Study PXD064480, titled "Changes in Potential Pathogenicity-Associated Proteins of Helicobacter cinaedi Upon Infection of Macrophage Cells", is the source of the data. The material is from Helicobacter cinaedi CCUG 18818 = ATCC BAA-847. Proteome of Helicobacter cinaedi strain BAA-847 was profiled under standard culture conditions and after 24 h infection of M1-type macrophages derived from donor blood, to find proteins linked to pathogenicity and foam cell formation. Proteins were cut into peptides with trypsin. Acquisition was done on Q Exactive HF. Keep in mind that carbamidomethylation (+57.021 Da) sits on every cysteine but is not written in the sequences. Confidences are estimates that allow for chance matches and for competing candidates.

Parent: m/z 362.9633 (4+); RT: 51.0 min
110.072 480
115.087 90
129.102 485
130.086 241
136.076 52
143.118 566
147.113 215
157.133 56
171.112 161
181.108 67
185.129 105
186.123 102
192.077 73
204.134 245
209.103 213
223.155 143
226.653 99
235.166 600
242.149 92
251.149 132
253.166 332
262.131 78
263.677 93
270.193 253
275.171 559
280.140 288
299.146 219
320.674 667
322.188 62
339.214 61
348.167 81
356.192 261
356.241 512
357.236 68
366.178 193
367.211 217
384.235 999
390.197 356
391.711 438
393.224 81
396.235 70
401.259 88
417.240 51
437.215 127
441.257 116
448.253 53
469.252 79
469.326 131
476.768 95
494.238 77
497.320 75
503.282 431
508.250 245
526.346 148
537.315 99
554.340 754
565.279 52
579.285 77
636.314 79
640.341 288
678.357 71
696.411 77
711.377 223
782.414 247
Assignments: 147.113 [y1 +K], 204.134 [y2 +G], 275.171 [y3 +A], 390.197 [y4 +D], 503.282 [y5 +I], 640.341 [y6 +H], 320.674 [y6 2+], 711.377 [y7 +A], 356.192 [y7 2+], 782.414 [y8 +A], 391.711 [y8 2+], 448.253 [y9 2+ +I], 476.768 [y10 2+ +G], 270.193 [b2 +IR], 384.235 [b3 +N], 497.320 [b4 +I], 554.340 [b5 +G], 129.102 [y1-H2O], 130.086 [y1-NH3], 186.123 [y2-H2O], 253.166 [b2-NH3], 367.211 [b3-NH3], 537.315 [b5-NH3], 356.241 [a3], 469.326 [a4], 526.346 [a5], 143.118 [int IG-CO], 157.133 [int IA-CO], 171.112 [int IG], 181.108 [int AH-CO], 185.129 [int IA], 209.103 [int AH], 223.155 [int HI-CO], 242.149 [int GIA], 251.149 [int HI], 280.140 [int AAH], 322.188 [int AHI], 366.178 [int HID], 393.224 [int IAAH], 437.215 [int AHID], 441.257 [int RNIG], 110.072 [imm H]
Likeliest peptide: IRNIGIAAHIDAGK (99%)
Calculated monoisotopic mass: 1447.8259 Da; Error: -1.3 ppm; Share of listed intensity explained: 82%; Backbone bonds with an ion: 12 of 13; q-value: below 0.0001; Protein match: Elongation factor G (fusA, A0AAI8MNR2); Position in protein: 10-23; Taxon: Helicobacter cinaedi; Observed mass: 1447.824 Da; Stretches of unproven order: I1-R2